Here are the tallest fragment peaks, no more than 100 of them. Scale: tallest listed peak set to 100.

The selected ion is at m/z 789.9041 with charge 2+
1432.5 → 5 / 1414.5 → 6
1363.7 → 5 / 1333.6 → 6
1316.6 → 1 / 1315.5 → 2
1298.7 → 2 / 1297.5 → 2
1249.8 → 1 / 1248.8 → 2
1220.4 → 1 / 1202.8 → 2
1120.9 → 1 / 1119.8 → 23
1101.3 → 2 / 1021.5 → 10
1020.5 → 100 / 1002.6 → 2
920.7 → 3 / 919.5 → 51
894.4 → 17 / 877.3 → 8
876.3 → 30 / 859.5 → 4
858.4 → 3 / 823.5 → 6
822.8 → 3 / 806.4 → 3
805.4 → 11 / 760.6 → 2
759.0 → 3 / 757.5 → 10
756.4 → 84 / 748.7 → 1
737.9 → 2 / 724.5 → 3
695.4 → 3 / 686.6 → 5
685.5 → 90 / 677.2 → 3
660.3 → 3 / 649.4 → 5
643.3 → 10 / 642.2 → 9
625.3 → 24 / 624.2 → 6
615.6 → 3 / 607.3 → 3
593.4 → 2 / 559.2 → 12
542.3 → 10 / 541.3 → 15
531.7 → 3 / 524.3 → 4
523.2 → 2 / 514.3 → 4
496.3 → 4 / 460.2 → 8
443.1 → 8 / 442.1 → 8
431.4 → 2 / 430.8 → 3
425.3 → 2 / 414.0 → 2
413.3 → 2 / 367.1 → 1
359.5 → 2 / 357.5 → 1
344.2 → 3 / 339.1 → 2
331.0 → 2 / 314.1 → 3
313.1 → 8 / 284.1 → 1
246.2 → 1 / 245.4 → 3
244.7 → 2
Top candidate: QSDEVTYAPQTIVK
Estimated probability: 99%
Competing matches: none in contention
Mods: none
Intensity explained: 79%
Cleavages seen: 8 of 13
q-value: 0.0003
From protein: 3'-5' exoribonuclease YhaM (yhaM, O07521)
Taxon: Bacillus subtilis
Residues the ladder does not order: Q1-S2, P9-I12, V13-K14
Explained peaks:
1020.5	y9
685.5	y6
756.4	y7
919.5	y8
876.3	b8-H2O
625.3	y11^2+
1119.8	y10
894.4	b8
541.3	b5-H2O
559.2	b5
805.4	b7-H2O
757.5	y7 13C
643.3	b6-NH3
1021.5	y9 13C
642.2	b6-H2O
313.1	b3-H2O
442.1	b4-H2O
460.2	b4 or y4
823.5	b7
1333.6	b12
686.6	y6 13C
1363.7	y12
660.3	b6
920.7	y8 13C
1002.6	y9-H2O
1120.9	y10 13C

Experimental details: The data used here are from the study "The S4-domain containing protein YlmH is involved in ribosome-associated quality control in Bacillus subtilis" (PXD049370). The sample material stems from Bacillus subtilis subsp. subtilis str. 168. The sample: strain: 168; material: cells; medium: LB; extract: anti-FLAG affinity pull-down, in-gel tryptic digest. enzyme=trypsin. These spectra were measured on Q Exactive Plus. Fragments were measured at unit resolution, so match them within 0.5 m/z.